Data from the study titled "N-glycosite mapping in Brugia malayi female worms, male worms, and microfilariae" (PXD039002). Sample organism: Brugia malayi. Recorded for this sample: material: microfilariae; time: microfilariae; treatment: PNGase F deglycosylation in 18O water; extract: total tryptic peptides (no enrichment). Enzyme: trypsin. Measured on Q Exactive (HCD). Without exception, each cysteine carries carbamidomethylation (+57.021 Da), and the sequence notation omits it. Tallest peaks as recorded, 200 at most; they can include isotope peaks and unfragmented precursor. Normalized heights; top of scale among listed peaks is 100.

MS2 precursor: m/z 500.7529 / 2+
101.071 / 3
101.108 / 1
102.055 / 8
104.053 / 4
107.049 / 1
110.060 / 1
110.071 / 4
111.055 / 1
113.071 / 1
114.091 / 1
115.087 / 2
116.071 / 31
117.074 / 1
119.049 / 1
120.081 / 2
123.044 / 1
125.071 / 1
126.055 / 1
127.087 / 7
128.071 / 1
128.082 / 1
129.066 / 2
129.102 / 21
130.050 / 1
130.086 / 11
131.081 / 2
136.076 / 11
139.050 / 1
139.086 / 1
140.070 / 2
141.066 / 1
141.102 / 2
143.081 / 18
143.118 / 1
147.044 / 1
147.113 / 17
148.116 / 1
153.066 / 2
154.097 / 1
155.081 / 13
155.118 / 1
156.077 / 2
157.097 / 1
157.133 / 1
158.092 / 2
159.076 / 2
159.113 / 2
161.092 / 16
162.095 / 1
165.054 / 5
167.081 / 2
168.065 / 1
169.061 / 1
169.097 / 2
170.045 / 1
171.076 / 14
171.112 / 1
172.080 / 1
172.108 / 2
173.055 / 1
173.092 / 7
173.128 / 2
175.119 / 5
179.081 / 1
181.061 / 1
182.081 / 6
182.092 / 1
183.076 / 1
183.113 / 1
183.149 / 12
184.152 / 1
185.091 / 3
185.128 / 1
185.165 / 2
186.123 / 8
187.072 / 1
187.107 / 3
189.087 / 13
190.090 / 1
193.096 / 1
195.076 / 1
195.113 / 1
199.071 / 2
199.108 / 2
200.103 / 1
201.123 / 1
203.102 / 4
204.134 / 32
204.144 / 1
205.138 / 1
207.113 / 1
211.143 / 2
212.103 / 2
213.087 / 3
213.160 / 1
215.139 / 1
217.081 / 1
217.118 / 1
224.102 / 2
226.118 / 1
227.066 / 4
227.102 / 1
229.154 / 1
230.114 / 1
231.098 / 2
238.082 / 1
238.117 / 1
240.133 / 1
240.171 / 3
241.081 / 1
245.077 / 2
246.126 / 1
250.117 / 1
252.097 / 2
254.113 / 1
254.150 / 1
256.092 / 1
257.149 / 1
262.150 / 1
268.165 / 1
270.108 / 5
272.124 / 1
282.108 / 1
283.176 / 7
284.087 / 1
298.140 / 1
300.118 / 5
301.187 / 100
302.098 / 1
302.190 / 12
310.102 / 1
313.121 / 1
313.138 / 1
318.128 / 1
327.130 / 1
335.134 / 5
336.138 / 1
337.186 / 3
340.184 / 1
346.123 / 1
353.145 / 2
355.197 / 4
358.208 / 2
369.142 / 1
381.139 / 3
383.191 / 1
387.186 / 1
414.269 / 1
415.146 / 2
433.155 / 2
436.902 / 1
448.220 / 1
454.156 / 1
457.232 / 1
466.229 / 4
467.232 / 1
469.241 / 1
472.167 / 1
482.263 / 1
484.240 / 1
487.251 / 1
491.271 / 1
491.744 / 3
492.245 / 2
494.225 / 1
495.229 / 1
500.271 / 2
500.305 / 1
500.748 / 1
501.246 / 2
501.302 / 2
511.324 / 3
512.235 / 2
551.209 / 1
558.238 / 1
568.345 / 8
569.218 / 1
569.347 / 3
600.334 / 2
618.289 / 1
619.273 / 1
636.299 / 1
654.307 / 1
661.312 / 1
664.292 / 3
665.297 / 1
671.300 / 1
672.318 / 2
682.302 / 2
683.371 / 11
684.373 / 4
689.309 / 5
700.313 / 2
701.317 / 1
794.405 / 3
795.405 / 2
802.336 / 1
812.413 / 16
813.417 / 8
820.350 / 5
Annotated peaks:
- y1, 147.113
- y2, 204.134
- y3, 301.187
- y4, 414.269
- y5, 511.324
- y6, 568.345
- y7, 683.371
- y8, 812.413
- y9++, 457.232
- b2, 189.087
- b3, 318.128
- b4, 433.155
- b7, 700.313
- y1-H2O, 129.102
- y1-NH3, 130.086
- y2-H2O, 186.123
- y2-NH3, 187.107
- y3-H2O, 283.176
- y8-H2O, 794.405
- b2-H2O, 171.076
- b3-H2O, 300.118
- b4-H2O, 415.146
- b5-H2O, 472.167
- b6-H2O, 569.218
- b7-H2O, 682.302
- a2, 161.092
- a7, 672.318
- prec-H2O++, 491.744
- prec++, 500.748
- int(GP-CO), 127.087
- int(GP), 155.081
- int(DG), 173.055
- int(PI-CO), 183.149
- int(TE-CO), 203.102
- int(PI), 211.143
- int(TE-H2O), 213.087
- int(ED-CO), 217.081
- int(ED-H2O), 227.066
- int(TE), 231.098
- int(ED), 245.077
- int(GPI), 268.165
- int(DGP), 270.108
- int(EDG-H2O), 284.087
- int(EDG), 302.098
- int(TED), 346.123
- int(DGPI), 383.191
- imm K, 101.108
- imm E, 102.055
- y1 isotope, 148.116
- a2 isotope, 162.095
- b2-H2O isotope, 172.080
- int(PI-CO) isotope, 184.152
- b2 isotope, 190.090
- y2 isotope, 205.138
- y3 isotope, 302.190
- prec-H2O++ isotope, 492.245
- y6 isotope, 569.347
- y7 isotope, 684.373
- b7 isotope, 701.317
- y8-H2O isotope, 795.405
- y8 isotope, 813.417
First choice: STEDGPIPGK 99%
Formula: C42H69N11O17
Error: +4.0 ppm
Matched intensity: 60%
From protein: Fibronectin type III domain containing protein (Bm4801, A0A4E9F3V9)
Order not fixed by the main ion series: none